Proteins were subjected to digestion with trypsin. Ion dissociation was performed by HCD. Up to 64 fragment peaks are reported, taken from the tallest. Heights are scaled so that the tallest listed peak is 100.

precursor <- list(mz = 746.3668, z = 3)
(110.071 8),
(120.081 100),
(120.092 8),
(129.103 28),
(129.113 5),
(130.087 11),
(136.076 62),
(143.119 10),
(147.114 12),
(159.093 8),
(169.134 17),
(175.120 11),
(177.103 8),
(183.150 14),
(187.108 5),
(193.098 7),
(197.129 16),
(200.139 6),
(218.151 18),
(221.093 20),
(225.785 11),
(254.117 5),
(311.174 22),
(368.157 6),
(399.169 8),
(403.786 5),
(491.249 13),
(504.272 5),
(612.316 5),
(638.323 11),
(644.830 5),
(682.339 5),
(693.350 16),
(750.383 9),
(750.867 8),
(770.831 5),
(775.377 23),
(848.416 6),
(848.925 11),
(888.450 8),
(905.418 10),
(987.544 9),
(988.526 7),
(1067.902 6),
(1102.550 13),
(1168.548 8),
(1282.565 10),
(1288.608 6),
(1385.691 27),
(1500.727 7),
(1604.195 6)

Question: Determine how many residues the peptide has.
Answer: It has 20 residues.

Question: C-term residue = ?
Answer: K (lysine).

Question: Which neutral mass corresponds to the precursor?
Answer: M = (m/z − 1.00728) × 3 = 2236.079 Da.

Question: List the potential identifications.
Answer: YGFSSPVNPWDVIHFTGDAK, probability 0.90

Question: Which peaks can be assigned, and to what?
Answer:
- immonium H, 110.071
- immonium F, 120.081
- y1-H2O, 129.103
- y1-NH3, 130.087
- immonium Y, 136.076
- y1, 147.114
- immonium W, 159.093
- internal PV-CO, 169.134
- a2, 193.098
- internal PV, 197.129
- y2-H2O, 200.139
- y2, 218.151
- b2, 221.093
- internal PVN, 311.174
- b3, 368.157
- internal PWD, 399.169
- y5, 491.249
- y6, 638.323
- y11^2+, 644.830
- y12^2+, 693.350
- y7, 775.377
- y15^2+, 848.416
- y15^2+ iso1, 848.925
- y8, 888.450
- y9, 987.544
- y10, 1102.550
- y11, 1288.608
- y12, 1385.691

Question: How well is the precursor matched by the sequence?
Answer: Since the calculated m/z is 746.3602, the error works out to +8.8 ppm.

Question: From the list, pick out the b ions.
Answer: b2 and b3.

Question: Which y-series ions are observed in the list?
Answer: y1, y2, y5, y6, y7, y8, y9, y10, y11, y12 and y15.

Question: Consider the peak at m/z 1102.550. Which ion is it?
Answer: That's y10 at m/z 1102.550, in other words the last 10 residues (DVIHFTGDAK), charge 1+.